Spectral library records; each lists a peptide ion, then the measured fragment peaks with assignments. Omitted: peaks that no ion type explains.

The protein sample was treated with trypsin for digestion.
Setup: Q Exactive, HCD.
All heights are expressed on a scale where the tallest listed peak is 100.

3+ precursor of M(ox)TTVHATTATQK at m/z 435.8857
'110.071' '100' <imm(H)>
'129.102' '68' <y(1)-H2O>
'130.086' '39' <y(1)-NH3>
'147.112' '42' <y(1)>
'185.092' '22' <b(2)-CH4SO>
'221.094' '7' <a(2)>
'249.093' '5' <b(2)>
'257.161' '18' <y(2)-H2O>
'258.144' '31' <y(2)-NH3>
'275.170' '11' <y(2)>
'320.172' '5' <internal TVH-H2O>
'332.128' '5' <b(3)-H2O>
'338.180' '15' <internal TVH>
'376.221' '23' <y(3)>
'409.218' '5' <internal TVHA>
'420.221' '15' <y(8)-H2O 2+>
'420.717' '12' <y(8)-NH3 2+>
'429.228' '60' <y(8) 2+>
'447.256' '24' <y(4)>
'449.209' '10' <b(4)>
'478.758' '7' <y(9) 2+>
'529.282' '9' <y(10) 2+>
'531.278' '4' <y(5)-NH3>
'548.302' '18' <y(5)>
'649.357' '26' <y(6)>
'702.374' '10' <y(7)-H2O>
'720.387' '38' <y(7)>
'857.443' '14' <y(8)>
Confidence in the match: very strong, 99%

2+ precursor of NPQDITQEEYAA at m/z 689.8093
'136.075' '100' <imm(Y)>
'161.092' '19' <y(2)>
'187.144' '3' <internal IT-CO>
'197.128' '2' <internal IT-H2O>
'207.113' '9' <internal YA-CO>
'212.102' '3' <b(2)>
'215.138' '4' <internal IT>
'226.118' '3' <internal PQ>
'230.113' '3' <internal TQ>
'231.097' '2' <internal EE-CO>
'235.107' '7' <internal YA>
'240.097' '2' <internal QE-H2O>
'241.081' '6' <internal EE-H2O>
'244.091' '2' <internal QD>
'258.108' '4' <internal QE>
'259.091' '7' <internal EE>
'265.118' '2' <internal EY-CO>
'293.114' '2' <internal EY>
'324.155' '2' <y(3)>
'340.160' '4' <b(3)>
'341.145' '10' <internal PQD>
'359.155' '3' <internal TQE>
'369.140' '2' <internal QEE-H2O>
'387.149' '2' <internal QEE>
'437.175' '2' <b(4)-H2O>
'438.160' '3' <b(4)-NH3>
'454.231' '5' <internal PQDI>
'455.186' '13' <b(4)>
'488.198' '1' <internal TQEE>
'540.273' '4' <a(5)>
'550.259' '2' <b(5)-H2O>
'551.246' '7' <b(5)-NH3>
'568.272' '13' <b(5)>
'651.307' '6' <b(6)-H2O>
'652.290' '3' <b(6)-NH3>
'669.321' '9' <b(6)>
'779.366' '2' <b(7)-H2O>
'797.376' '8' <b(7)>
'909.396' '4' <b(8)-NH3>
'926.425' '11' <b(8)>
'1037.446' '2' <b(9)-H2O>
'1038.434' '4' <b(9)-NH3>
'1055.462' '11' <b(9)>
Confidence in the match: very strong, 99%

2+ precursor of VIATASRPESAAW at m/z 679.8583
'159.077' '3' <internal AS>
'159.091' '12' <imm(W)>
'173.092' '5' <internal AT>
'185.165' '100' <a(2)>
'205.097' '36' <y(1)>
'213.159' '48' <b(2)>
'276.133' '13' <y(2)>
'284.196' '8' <b(3)>
'367.236' '2' <b(4)-H2O>
'456.209' '2' <internal PESAA>
'660.301' '4' <y(6)>
'816.392' '4' <y(7)>
'903.431' '16' <y(8)>
'974.464' '17' <y(9)>
'1012.543' '4' <b(10)>
'1075.516' '25' <y(10)>
'1083.583' '11' <b(11)>
'1126.621' '15' <a(12)>
'1128.543' '8' <y(11)-H2O>
'1146.552' '75' <y(11)>
'1154.618' '17' <b(12)>
'1259.633' '3' <y(12)>
Confidence in the match: very strong, 99%

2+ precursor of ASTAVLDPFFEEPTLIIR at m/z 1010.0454
'120.080' '5' <imm(F)>
'143.118' '2' <internal AV-CO>
'155.082' '2' <internal TA-H2O>
'159.076' '2' <b(2)>
'171.112' '6' <internal AV>
'173.092' '6' <internal TA>
'175.119' '8' <y(1)>
'185.165' '2' <internal VL-CO>
'213.159' '2' <internal VL>
'217.134' '4' <internal PF-CO>
'242.113' '24' <b(3)-H2O>
'245.127' '5' <internal PF>
'254.150' '4' <internal TAV-H2O>
'260.123' '10' <b(3)>
'272.159' '8' <internal TAV>
'284.197' '3' <internal AVL>
'288.202' '5' <y(2)>
'303.165' '3' <a(4)>
'312.193' '1' <internal PTL>
'313.150' '34' <b(4)-H2O>
'328.188' '4' <internal VLD>
'331.160' '32' <b(4)>
'359.193' '7' <internal STAV>
'360.154' '1' <internal DPF>
'392.195' '3' <internal PFF>
'399.222' '5' <internal AVLD>
'401.286' '4' <y(3)>
'402.234' '10' <a(5)>
'412.217' '12' <b(5)-H2O>
'430.229' '18' <b(5)>
'521.237' '3' <internal PFFE>
'525.303' '4' <b(6)-H2O>
'543.313' '4' <b(6)>
'650.279' '4' <internal PFFEE>
'658.338' '2' <b(7)>
'681.374' '3' <y(11) 2+>
'681.879' '3' <y(11) 2+ isotope>
'695.443' '2' <y(6)-NH3>
'712.469' '27' <y(6)>
'841.515' '14' <y(7)>
'952.539' '1' <y(8)-H2O>
'970.557' '13' <y(8)>
'1117.622' '11' <y(9)>
'1264.698' '6' <y(10)>
'1344.717' '2' <y(11)-NH3>
'1361.745' '100' <y(11)>
'1458.754' '1' <y(12)-H2O>
'1476.769' '22' <y(12)>
'1589.858' '16' <y(13)>
Confidence in the match: very strong, 99%

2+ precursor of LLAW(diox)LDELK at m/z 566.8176
'129.102' '10' <y(1)-H2O>
'130.086' '6' <y(1)-NH3>
'147.112' '13' <y(1)>
'157.134' '6' <internal LA-CO>
'185.129' '4' <internal LA>
'199.180' '100' <a(2)>
'201.124' '4' <internal LD-CO>
'217.082' '2' <internal DE-CO>
'227.175' '50' <b(2)>
'229.117' '8' <internal LD>
'245.076' '5' <internal DE>
'260.196' '15' <y(2)>
'290.113' '10' <internal AW(diox)>
'298.212' '4' <b(3)>
'332.160' '4' <internal W(diox)L>
'358.160' '19' <internal LDE>
'371.227' '9' <y(3)-H2O>
'389.237' '8' <y(3)>
'403.197' '4' <internal LAW(diox)>
'447.186' '3' <internal W(diox)LD>
'471.244' '5' <internal LDEL>
'504.265' '16' <y(4)>
'617.350' '47' <y(5)>
'817.405' '9' <y(6)-H2O>
'835.413' '9' <y(6)>
'888.441' '11' <y(7)-H2O>
'906.452' '34' <y(7)>
'1001.517' '3' <y(8)-H2O>
'1019.531' '7' <y(8)>
Confidence in the match: strong, 90%

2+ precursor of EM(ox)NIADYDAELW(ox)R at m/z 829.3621
'136.076' '4' <imm(Y)>
'158.092' '3' <y(1)-NH3>
'175.119' '22' <y(1)>
'185.128' '3' <internal IA>
'200.139' '22' <internal NI-CO>
'213.086' '9' <b(2)-CH4SO>
'228.134' '6' <internal NI>
'259.074' '44' <b(2)-H2O>
'262.085' '5' <internal M(ox)N>
'277.085' '22' <b(2)>
'316.164' '2' <internal LW(ox)>
'327.129' '6' <b(3)-CH4SO>
'360.165' '6' <y(2)-NH3>
'373.117' '70' <b(3)-H2O>
'375.168' '3' <internal M(ox)NI>
'377.189' '11' <y(2)>
'391.127' '23' <b(3)>
'473.253' '4' <y(3)-NH3>
'476.217' '8' <y(7)-NH3 2+>
'486.202' '15' <b(4)-H2O>
'487.190' '3' <b(4)-NH3>
'490.277' '19' <y(3)>
'504.212' '6' <b(4)>
'619.316' '5' <y(4)>
'690.356' '41' <y(5)>
'788.357' '3' <y(6)-NH3>
'805.384' '19' <y(6)>
'968.446' '41' <y(7)>
'1083.472' '36' <y(8)>
'1136.491' '5' <y(9)-H2O>
'1137.479' '2' <y(9)-NH3>
'1154.509' '100' <y(9)>
'1267.591' '9' <y(10)>
'1364.602' '4' <y(11)-NH3>
'1381.642' '16' <y(11)>
Confidence in the match: strong, 90%